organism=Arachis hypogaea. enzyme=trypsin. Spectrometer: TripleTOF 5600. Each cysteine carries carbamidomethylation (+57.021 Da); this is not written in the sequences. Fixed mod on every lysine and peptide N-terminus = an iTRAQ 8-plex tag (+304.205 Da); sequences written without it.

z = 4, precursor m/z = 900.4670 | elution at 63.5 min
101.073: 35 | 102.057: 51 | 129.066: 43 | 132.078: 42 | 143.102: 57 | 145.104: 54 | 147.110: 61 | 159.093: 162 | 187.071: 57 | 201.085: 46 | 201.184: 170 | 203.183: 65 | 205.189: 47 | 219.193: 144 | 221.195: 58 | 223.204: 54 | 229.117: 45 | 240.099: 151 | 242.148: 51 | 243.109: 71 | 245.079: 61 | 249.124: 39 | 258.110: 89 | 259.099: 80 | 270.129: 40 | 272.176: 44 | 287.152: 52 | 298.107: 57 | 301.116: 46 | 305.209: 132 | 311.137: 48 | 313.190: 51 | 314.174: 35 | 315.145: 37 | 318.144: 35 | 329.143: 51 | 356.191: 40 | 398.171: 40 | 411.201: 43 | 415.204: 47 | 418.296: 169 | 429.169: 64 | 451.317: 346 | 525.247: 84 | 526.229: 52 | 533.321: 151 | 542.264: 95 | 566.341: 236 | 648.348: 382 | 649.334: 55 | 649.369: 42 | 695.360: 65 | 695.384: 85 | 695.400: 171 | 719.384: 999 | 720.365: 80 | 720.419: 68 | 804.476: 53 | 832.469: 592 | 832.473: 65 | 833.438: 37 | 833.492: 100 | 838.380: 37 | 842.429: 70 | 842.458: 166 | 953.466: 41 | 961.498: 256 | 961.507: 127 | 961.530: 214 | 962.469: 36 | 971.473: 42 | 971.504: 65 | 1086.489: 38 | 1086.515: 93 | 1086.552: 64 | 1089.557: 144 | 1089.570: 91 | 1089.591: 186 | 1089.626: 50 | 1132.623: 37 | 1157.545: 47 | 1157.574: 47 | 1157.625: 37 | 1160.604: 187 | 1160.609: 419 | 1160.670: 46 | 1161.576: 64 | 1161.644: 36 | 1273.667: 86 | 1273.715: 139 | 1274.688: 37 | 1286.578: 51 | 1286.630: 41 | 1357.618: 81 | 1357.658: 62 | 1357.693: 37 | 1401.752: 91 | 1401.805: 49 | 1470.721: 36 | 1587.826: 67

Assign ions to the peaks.
| m/z | ion |
|---|---|
| 451.317 | y1 |
| 566.341 | y2 |
| 695.384 | y3 |
| 842.458 | y4 |
| 971.504 | y5 |
| 1086.515 | y6 |
| 1157.574 | y7 |
| 1357.658 | y9 |
| 1470.721 | y10 |
| 418.296 | b1 |
| 533.321 | b2 |
| 648.348 | b3 |
| 719.384 | b4 |
| 832.473 | b5 |
| 961.507 | b6 |
| 1089.570 | b7 |
| 1160.609 | b8 |
| 1273.715 | b9 |
| 1401.752 | b10 |
| 1587.826 | b11 |
| 804.476 | a5 |
| 187.071 | DA internal |
| 201.085 | AE internal |
| 229.117 | LD internal |
| 240.099 | EQ-H2O internal |
| 242.148 | IQ internal |
| 243.109 | NQ internal |
| 258.110 | EQ internal |
| 301.116 | DAN internal |
| 311.137 | EQA-H2O internal |
| 315.145 | QW internal |
| 329.143 | EQA internal |
| 356.191 | NQL internal |
| 429.169 | DANQ internal |
| 159.093 | Imm-W |

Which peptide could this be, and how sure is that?
- IDDAIEQAIQWLDANQLAEADEFEDK | 99%

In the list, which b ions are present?
b1, b2, b3, b4, b5, b6, b7, b8, b9, b10 and b11.

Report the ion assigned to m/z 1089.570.
m/z 1089.570 corresponds to b7, i.e. the first 7 residues (IDDAIEQ), charge 1+.

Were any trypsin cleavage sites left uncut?
None were missed.

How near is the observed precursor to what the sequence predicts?
Theoretical m/z 900.4557; mass error +12.6 ppm.